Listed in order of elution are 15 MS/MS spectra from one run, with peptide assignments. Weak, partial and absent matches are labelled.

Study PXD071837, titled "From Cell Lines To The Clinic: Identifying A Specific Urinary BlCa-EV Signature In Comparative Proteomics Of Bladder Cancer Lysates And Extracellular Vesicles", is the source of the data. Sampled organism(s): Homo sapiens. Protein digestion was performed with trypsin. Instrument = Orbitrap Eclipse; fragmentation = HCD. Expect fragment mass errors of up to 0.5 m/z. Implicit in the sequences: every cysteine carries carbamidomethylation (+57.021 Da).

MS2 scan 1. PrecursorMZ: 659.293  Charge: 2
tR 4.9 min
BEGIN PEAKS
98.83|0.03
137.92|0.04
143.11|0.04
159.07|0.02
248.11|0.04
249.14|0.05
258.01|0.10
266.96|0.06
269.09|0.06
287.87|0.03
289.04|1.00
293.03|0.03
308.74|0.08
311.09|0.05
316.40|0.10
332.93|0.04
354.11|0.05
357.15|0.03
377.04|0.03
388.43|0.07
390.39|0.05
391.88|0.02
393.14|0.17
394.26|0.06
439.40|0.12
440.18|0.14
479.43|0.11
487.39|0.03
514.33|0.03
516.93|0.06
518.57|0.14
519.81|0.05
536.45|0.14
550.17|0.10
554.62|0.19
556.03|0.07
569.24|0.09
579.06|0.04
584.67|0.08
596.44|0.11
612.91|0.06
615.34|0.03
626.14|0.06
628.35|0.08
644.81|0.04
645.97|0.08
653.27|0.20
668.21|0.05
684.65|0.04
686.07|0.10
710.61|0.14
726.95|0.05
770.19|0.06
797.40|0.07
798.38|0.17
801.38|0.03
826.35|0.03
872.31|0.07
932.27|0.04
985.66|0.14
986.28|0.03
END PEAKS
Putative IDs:
#1 GSTSSTSGSSGSSTK | 90%
Modifications: none | Backbone bonds with an ion: 5 of 14 | Stretches of unproven order: G1-S4, S5-T6, G11-K15
Identified fragments: 479.43 is y5; 653.27 is y7; 710.61 is y8; 797.40 is y9; 985.66 is y11

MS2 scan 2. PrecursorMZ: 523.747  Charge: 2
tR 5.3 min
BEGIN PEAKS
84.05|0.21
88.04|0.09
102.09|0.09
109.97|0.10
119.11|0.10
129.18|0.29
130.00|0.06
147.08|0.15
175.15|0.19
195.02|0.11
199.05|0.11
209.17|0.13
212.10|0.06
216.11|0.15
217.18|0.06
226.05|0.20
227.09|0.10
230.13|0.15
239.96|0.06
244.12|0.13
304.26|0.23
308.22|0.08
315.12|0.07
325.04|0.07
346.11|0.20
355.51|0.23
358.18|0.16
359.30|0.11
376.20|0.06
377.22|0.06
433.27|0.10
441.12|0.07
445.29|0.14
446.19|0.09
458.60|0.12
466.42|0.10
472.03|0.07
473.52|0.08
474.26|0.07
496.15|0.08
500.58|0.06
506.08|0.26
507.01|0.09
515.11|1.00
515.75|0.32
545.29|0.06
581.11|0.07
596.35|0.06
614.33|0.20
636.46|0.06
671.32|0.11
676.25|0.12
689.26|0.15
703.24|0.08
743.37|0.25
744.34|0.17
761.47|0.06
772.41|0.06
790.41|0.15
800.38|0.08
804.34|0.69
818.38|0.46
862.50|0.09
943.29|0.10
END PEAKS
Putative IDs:
#1 SESEGRPER | 65%
#2 REQAEEER | 10%
Different peptides fit this precursor.
Identified fragments, taking the likeliest candidate: 175.15 is y1; 199.05 is b2-18; 304.26 is y2 or b3; 433.27 is b4; 515.11 is prec-18(2+); 596.35 is y5-18; 614.33 is y5; 743.37 is y6 or b7

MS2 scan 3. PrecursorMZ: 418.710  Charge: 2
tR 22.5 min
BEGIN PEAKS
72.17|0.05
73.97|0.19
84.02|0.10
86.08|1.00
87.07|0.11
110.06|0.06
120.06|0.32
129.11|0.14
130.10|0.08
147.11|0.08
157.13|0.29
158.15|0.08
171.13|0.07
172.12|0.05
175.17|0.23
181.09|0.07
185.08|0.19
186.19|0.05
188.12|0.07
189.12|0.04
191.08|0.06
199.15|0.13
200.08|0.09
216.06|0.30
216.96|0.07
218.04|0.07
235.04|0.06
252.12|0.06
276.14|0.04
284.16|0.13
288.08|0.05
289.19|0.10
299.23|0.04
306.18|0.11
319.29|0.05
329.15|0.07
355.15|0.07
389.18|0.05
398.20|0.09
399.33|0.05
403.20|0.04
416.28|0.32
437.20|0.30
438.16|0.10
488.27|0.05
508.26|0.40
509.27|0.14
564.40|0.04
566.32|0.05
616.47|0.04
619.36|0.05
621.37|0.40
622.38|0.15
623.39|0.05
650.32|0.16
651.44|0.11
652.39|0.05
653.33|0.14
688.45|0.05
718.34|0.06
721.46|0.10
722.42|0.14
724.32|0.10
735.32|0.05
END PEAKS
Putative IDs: unassigned

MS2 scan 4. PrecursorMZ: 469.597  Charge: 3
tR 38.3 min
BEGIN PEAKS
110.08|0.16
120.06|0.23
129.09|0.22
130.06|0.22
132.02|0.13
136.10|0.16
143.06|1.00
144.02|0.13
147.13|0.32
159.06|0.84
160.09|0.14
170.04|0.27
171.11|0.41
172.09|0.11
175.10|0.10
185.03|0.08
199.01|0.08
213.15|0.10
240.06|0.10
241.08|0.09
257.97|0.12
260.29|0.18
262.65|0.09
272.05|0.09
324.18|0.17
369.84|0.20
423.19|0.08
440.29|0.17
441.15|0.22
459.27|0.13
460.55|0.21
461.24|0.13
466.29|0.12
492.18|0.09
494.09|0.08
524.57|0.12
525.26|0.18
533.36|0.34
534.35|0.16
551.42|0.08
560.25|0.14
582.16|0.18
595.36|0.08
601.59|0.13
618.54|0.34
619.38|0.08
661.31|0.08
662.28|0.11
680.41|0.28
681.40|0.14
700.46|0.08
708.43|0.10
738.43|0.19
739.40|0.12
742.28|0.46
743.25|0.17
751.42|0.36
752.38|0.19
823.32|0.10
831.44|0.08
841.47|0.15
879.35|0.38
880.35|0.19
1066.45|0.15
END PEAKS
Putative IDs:
#1 RTNSTFNQVVLK | 80%
Identified fragments: 120.06 is F immonium; 129.09 is a1 or y1-18; 147.13 is y1; 240.06 is b2-18; 257.97 is b2; 260.29 is y2; 440.29 is y4-18; 459.27 is b4; 525.26 is b9(2+); 560.25 is b5; 700.46 is y6

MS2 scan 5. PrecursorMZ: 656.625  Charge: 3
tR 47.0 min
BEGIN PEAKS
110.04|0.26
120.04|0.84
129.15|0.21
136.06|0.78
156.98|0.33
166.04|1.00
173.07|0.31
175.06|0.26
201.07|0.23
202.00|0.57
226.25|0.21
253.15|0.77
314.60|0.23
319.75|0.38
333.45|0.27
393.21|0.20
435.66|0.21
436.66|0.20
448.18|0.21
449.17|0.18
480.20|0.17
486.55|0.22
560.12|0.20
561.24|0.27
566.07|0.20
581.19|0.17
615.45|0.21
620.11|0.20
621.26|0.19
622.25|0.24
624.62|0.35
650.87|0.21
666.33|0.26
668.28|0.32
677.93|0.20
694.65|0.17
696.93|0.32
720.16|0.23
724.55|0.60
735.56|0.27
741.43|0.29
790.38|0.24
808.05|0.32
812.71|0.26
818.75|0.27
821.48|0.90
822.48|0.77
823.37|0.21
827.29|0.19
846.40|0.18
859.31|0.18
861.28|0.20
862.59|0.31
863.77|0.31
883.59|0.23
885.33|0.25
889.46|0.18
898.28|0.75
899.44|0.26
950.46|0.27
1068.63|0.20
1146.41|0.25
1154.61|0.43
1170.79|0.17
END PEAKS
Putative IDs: no reliable match

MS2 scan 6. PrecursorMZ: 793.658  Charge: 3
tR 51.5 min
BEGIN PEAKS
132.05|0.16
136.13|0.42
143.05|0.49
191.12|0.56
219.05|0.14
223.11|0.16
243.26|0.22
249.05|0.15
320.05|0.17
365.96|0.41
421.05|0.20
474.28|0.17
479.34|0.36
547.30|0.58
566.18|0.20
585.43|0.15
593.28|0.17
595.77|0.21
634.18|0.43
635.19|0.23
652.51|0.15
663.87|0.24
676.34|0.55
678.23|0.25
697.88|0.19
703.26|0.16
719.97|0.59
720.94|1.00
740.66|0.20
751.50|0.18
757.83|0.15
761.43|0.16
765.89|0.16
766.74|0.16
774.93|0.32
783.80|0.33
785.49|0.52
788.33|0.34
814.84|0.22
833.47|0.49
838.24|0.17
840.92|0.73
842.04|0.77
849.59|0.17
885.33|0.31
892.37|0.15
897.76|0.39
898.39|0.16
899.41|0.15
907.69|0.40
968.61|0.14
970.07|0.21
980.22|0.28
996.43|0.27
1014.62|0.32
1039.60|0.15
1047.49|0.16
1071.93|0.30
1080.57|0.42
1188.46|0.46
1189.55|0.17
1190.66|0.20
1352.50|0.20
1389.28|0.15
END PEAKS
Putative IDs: unassigned

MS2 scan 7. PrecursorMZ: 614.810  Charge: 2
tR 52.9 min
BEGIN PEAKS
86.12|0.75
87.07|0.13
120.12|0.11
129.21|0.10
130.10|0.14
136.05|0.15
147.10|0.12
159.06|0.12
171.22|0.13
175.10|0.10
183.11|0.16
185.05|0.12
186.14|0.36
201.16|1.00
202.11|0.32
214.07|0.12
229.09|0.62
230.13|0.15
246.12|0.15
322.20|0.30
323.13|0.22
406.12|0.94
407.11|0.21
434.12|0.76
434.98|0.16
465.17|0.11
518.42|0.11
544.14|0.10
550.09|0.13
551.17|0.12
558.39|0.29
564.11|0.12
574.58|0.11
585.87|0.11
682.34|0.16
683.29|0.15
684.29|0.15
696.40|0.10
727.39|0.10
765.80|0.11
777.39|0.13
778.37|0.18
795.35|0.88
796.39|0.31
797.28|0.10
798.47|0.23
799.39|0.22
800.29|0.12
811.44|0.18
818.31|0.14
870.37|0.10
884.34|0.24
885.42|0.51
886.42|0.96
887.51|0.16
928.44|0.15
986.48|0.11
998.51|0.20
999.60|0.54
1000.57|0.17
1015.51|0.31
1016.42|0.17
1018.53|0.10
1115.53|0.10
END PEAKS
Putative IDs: none found

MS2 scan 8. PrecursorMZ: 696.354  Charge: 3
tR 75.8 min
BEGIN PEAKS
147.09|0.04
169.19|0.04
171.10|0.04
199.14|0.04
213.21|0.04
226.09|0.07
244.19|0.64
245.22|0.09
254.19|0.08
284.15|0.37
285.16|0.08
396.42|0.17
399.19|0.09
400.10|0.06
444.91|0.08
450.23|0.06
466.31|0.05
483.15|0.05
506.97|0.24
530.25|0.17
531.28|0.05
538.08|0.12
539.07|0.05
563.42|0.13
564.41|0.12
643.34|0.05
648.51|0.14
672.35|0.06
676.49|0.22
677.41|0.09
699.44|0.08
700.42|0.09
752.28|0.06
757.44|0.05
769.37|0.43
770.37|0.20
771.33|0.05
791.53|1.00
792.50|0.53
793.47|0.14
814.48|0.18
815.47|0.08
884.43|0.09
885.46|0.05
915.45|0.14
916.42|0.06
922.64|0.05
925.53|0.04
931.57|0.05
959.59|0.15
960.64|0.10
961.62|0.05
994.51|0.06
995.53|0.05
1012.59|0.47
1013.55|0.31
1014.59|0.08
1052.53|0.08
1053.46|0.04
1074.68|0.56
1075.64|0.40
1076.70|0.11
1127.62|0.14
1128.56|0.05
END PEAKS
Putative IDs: unassigned

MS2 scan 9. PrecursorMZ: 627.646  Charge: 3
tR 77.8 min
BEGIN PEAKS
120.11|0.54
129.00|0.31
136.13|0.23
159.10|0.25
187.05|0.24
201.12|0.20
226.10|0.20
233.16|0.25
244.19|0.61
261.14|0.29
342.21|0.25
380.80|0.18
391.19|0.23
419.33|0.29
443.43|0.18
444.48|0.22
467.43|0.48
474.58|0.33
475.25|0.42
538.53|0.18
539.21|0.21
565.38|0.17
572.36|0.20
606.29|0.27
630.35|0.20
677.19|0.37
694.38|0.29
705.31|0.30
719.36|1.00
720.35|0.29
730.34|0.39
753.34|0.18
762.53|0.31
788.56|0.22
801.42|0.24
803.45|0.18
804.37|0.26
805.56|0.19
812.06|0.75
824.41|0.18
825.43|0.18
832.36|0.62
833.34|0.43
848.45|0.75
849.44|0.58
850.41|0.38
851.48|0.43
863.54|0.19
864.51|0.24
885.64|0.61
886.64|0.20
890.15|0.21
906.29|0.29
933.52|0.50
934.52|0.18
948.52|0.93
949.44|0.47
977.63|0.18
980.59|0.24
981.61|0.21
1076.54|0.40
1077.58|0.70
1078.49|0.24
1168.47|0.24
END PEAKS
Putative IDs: not identified

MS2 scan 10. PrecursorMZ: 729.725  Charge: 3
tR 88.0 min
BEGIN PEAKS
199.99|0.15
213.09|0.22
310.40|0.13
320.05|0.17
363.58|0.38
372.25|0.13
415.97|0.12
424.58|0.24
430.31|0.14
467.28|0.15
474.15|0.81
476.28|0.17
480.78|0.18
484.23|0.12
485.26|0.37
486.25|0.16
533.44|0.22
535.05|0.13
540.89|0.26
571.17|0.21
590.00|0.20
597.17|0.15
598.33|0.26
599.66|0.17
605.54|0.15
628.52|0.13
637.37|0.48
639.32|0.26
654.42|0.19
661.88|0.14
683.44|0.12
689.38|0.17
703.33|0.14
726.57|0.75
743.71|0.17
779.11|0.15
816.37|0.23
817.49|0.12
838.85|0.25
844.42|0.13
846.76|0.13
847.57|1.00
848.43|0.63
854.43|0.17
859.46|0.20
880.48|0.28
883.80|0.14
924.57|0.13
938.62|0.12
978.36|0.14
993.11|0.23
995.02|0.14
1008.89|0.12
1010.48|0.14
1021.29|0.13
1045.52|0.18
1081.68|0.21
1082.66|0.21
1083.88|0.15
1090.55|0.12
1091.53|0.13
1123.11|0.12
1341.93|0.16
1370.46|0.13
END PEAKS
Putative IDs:
#1 RISQIQQLNQMPLYPTEK | 99%
Modifications: none | Backbone bonds with an ion: 10 of 17 | Stretches of unproven order: R1-Q4, L8-N9, P12-L13, P15-E17
Identified fragments: 363.58 is b6(2+); 424.58 is y7(2+); 467.28 is b4-18; 474.15 is y4; 485.26 is b4; 486.25 is b4 isotope; 598.33 is b5; 605.54 is b10(2+); 637.37 is y5; 726.57 is b6; 847.57 is y7; 848.43 is y7 isotope; 854.43 is b7; 978.36 is y8; 1021.29 is b17(2+); 1081.68 is b9

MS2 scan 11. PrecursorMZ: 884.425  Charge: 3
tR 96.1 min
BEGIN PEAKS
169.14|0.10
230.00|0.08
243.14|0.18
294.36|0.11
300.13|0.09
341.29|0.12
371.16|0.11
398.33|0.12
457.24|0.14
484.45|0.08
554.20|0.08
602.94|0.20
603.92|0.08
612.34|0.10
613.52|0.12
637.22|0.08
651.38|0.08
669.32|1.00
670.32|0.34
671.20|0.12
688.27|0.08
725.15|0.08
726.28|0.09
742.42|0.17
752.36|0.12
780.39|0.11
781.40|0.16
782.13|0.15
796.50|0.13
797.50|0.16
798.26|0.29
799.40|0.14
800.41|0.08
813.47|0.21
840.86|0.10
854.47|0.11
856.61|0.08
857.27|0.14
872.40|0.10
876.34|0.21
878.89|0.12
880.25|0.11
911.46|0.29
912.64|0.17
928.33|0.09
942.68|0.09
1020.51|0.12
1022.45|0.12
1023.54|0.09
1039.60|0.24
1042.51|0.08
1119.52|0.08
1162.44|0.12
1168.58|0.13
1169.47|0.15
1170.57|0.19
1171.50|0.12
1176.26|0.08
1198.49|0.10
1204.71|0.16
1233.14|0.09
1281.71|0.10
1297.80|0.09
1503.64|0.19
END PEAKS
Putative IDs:
#1 IEGGNGNVATQQNSLEQLEPDYFK | 90%
Modifications: none | Backbone bonds with an ion: 9 of 23 | Stretches of unproven order: I1-E2, G4-Q12, N13-S14, L18-E19, P20-D21, Y22-K24
Identified fragments: 243.14 is b2; 300.13 is b3; 457.24 is y3; 669.32 is y5; 670.32 is y5 isotope; 780.39 is y6-18; 911.46 is y7; 912.64 is y7 isotope; 1022.45 is y8-17; 1023.54 is y8-17 isotope; 1039.60 is y8; 1168.58 is y9; 1169.47 is b12; 1170.57 is b22-18(2+); 1281.71 is y10

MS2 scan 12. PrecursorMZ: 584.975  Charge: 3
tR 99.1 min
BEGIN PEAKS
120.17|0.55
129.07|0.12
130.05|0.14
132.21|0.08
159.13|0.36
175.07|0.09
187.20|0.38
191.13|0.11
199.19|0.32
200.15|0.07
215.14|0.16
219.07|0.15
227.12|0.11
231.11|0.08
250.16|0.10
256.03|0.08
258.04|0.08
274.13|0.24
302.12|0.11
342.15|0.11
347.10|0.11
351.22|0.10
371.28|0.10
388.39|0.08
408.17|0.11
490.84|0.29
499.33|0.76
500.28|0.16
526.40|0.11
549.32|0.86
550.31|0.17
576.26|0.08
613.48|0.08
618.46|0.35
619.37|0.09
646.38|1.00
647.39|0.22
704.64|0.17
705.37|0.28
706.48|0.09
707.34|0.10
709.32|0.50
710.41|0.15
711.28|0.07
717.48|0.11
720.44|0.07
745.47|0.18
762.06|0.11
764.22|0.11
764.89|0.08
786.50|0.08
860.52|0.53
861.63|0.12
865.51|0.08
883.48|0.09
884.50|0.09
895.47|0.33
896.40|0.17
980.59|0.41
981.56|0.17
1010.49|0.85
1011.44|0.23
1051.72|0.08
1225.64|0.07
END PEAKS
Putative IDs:
#1 LLDWASSPPHLQFNK | 75%
Identified fragments: 120.17 is F immonium; 129.07 is y1-18; 130.05 is y1-17; 159.13 is W immonium; 199.19 is a2; 227.12 is b2; 342.15 is b3; 408.17 is y3; 490.84 is y8(2+); 613.48 is y11(2+); 764.22 is y13(2+); 786.50 is y6; 865.51 is y7-18; 883.48 is y7; 980.59 is y8; 981.56 is y8 isotope; 1225.64 is y11

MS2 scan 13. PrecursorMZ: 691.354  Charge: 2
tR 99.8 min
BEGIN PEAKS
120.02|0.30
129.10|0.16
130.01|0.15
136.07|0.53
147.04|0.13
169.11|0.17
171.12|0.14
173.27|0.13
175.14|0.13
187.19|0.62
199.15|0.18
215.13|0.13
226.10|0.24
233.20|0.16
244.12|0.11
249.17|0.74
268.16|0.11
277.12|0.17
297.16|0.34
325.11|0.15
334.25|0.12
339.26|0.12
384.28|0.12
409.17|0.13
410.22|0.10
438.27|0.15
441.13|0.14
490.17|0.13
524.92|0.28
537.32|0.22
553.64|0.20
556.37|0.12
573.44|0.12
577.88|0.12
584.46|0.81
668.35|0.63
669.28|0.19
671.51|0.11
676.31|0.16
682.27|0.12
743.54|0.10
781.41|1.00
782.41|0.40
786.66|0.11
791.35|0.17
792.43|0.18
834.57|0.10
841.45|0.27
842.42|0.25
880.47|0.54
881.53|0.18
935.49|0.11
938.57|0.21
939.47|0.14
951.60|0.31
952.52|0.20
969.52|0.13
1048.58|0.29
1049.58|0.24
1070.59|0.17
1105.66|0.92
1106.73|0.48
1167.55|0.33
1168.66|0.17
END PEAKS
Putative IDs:
#1 TLPTQGIDDFFK | 99%
Modifications: none | Backbone bonds with an ion: 8 of 11 | Stretches of unproven order: T1-L2, G6-I7
Identified fragments: 120.02 is F immonium; 129.10 is y1-18; 147.04 is y1; 187.19 is a2; 215.13 is b2; 277.12 is y2-17; 441.13 is y3; 556.37 is y4; 584.46 is y10(2+); 671.51 is y5; 682.27 is prec-18(2+); 841.45 is y7; 969.52 is y8; 1070.59 is y9; 1167.55 is y10; 1168.66 is y10 isotope

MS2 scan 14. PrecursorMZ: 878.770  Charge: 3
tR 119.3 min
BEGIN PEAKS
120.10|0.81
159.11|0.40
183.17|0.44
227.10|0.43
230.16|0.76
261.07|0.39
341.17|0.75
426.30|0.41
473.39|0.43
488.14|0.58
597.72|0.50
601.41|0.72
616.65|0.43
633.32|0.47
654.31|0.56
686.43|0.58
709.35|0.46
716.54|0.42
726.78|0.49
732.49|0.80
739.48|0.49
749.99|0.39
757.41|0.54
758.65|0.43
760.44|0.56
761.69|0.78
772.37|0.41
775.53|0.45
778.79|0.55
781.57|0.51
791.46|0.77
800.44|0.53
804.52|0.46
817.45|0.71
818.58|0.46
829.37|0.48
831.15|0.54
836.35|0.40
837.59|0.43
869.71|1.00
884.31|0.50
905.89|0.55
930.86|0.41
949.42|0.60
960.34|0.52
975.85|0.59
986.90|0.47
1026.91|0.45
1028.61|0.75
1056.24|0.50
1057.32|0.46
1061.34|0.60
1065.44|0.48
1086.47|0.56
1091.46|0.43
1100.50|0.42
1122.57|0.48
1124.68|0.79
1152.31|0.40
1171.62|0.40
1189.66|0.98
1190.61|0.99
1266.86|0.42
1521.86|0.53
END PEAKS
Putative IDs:
#1 QQFTQLAGPDMEVGATDLMNILNK | 90%
Modifications: none | Backbone bonds with an ion: 8 of 23 | Stretches of unproven order: Q1-Q5, L6-A7, G8-D10, E12-V13, G14-L18, N20-L22, N23-K24
Identified fragments: 120.10 is F immonium; 261.07 is y2; 601.41 is y5; 633.32 is b5; 709.35 is y13(2+); 732.49 is y6; 817.45 is b7; 818.58 is b7 isotope; 1065.44 is y20(2+) or b20-18(2+); 1086.47 is b10; 1189.66 is y11

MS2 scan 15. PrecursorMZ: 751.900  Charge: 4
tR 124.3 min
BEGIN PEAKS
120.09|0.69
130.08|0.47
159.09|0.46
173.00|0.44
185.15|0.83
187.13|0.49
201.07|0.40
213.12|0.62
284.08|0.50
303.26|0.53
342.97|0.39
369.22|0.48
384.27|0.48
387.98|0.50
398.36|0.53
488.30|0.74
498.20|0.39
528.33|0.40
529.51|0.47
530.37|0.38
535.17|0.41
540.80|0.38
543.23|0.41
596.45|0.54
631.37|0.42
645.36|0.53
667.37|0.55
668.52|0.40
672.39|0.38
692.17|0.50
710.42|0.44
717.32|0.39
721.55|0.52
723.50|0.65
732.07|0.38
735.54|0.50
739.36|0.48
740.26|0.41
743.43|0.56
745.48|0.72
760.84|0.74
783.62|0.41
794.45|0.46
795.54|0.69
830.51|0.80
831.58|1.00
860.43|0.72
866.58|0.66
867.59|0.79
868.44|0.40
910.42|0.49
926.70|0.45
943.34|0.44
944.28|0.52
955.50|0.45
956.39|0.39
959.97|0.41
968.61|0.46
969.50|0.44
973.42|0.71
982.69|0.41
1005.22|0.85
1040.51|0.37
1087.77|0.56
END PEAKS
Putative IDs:
#1 RIVQVAQAMSLTEDVLAAALADHLPEDK | 90%
Modifications: none | Backbone bonds with an ion: 6 of 27 | Stretches of unproven order: R1-V3, Q4-V5, A6-Q7, M9-D14, V15-L24, P25-K28
Identified fragments: 185.15 is b3(2+); 369.22 is b3; 398.36 is b7(2+); 488.30 is y4; 596.45 is b5; 732.07 is y14(2+); 795.54 is b7; 866.58 is b8